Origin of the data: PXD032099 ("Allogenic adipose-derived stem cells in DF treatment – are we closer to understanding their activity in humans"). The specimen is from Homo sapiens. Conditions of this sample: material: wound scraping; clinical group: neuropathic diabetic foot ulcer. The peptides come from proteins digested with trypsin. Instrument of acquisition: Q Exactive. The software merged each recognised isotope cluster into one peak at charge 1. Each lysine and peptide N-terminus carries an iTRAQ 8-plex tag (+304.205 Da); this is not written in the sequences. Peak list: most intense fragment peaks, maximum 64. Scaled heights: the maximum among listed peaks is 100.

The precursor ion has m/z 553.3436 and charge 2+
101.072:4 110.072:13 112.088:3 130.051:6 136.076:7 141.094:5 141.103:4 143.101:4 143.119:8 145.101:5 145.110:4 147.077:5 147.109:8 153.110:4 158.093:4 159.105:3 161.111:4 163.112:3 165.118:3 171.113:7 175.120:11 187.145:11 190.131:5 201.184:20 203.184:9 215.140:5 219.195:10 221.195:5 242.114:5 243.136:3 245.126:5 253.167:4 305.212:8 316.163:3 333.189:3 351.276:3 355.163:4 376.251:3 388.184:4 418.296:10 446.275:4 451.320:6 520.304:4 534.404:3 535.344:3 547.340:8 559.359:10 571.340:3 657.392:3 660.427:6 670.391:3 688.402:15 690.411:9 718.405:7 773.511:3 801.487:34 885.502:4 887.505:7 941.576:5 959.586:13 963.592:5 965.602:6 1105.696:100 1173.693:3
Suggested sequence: IEILASR [99%]
Formula: C42[13C]7H88N13[15N]O14
Mass error: -7.5 ppm
Matched intensity: 40%
Cleavages seen: 5 of 6
Neutral mass: 1104.673 Da
Labelled peaks:
  112.088 Imm-R-NH3
  158.093 y1-NH3
  175.120 y1
  245.126 y2-NH3
  305.212 tag ion
  316.163 y3-NH3
  333.189 y3
  418.296 b1
  446.275 y4
  547.340 b2
  559.359 y5
  660.427 b3
  670.391 y6-H2O
  688.402 y6
  773.511 b4
  1105.696 precursor